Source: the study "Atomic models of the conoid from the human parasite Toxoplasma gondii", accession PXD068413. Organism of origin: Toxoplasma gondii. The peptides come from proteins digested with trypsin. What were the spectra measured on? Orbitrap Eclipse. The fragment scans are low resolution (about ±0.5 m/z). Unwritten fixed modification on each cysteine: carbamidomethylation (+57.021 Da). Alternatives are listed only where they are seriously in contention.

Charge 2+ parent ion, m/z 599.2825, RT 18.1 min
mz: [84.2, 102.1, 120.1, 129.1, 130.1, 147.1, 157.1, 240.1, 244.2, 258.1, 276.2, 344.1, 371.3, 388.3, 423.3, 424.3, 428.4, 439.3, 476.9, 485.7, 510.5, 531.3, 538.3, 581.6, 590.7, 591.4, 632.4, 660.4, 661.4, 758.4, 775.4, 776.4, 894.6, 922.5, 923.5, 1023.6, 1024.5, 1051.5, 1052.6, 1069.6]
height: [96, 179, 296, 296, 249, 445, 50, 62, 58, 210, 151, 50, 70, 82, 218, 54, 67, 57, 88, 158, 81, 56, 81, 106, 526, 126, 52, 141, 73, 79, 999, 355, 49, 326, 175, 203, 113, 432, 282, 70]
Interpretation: RLTCEDFEK, confident
Mods: only the fixed ones; Elemental formula: C50H80N14O18S; Precursor error: +0.7 ppm; From protein: P25-alpha family protein (TGME49_229930, A0A125YYS6); Residues: 55-63; Taxon: Toxoplasma gondii; Neutral mass: 1196.550 Da
Assigned peaks: 147.1: y1, 276.2: y2, 423.3: y3, 538.3: y4, 371.3: b3, 531.3: b4, 660.4: b5, 775.4: b6, 388.3: b6++, 922.5: b7, 1051.5: b8, 258.1: y2-H2O, 758.4: b6-NH3, 632.4: a5, 894.6: a7, 129.1: y1-H2O or a1, 1023.6: y8-H2O or a8, 590.7: precursor-H2O++, 120.1: F immonium, 424.3: y3 13C, 661.4: b5 13C, 776.4: b6 13C, 923.5: b7 13C, 1052.6: b8 13C